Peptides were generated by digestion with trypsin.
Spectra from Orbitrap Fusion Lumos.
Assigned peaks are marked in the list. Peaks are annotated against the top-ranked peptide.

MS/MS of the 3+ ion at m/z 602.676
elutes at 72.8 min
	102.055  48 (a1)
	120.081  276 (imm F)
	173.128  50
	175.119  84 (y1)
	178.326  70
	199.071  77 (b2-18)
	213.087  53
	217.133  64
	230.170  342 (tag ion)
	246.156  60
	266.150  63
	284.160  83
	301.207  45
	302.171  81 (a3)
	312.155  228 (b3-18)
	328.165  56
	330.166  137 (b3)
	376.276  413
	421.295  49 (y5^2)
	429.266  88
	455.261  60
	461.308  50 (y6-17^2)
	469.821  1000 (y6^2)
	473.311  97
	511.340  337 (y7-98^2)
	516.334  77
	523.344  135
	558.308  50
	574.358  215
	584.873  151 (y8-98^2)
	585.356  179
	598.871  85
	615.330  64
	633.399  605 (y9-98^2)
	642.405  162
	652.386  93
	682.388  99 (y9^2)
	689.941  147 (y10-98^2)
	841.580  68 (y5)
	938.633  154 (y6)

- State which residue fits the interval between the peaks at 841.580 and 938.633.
  It works out to 97.053, which fits proline (P) (residue mass 97.053).

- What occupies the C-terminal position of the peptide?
  R, arginine.

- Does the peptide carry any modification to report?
  Yes. To report: acetylation on the N-terminus, phosphorylation on T7 and a TMT 6/10/11-plex tag on K12.

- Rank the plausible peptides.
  {"(+42.01)-SSILPFT(+79.97)PPIVK(+229.16)R": "99%"}

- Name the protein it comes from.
  Mothers against decapentaplegic homolog 3 (Smad3, Q8BUN5), residues 2 to 14.

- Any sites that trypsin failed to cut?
  1 altogether: after K12.